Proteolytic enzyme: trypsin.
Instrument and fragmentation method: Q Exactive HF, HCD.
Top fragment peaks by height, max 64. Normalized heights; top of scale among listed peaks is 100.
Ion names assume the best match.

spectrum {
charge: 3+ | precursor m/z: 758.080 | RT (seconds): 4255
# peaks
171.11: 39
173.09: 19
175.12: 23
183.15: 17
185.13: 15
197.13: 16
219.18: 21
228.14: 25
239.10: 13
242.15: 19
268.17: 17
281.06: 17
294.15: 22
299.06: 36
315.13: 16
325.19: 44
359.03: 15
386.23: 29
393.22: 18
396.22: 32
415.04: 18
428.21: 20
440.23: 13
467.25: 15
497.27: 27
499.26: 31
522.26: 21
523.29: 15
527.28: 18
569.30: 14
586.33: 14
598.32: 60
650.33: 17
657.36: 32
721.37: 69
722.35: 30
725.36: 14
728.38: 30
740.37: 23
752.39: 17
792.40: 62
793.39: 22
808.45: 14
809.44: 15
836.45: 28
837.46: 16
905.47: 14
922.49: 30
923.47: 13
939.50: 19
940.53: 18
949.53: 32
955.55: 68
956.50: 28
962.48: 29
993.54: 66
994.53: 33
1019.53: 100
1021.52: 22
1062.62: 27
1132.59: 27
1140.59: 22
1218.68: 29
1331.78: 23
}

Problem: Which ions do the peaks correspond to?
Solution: y2 294.15; y3 393.22; y4 522.26; y5 650.33; y7 792.40; y8 905.47; y9 962.48; y10 1019.53; y11 1132.59; b2 171.11; b3 242.15; b6 527.28; b7 598.32; b9 808.45; b10 922.49; b11 993.54; b12 1140.59; y6-CH4SO 657.36; parent-NH3+++ 752.39; int. IGG 228.14; int. AAGD 315.13; int. PIN 325.19; int. AQEV 428.21

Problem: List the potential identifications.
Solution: VAAGDLAPINAFIGGLAAQEVM[+15.9949]K
Reliability: 0.99

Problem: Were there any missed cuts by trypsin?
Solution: Missed cleavages: none.

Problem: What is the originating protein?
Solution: Ubiquitin-like modifier-activating enzyme 1 (UBA1, P22314), residues 389 to 411.

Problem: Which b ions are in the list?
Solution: b2, b3, b6, b7, b9, b10, b11 and b12.

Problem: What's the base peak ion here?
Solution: The m/z 1019.53 peak is y10, meaning the last 10 residues (GGLAAQEVMK), charge 1+.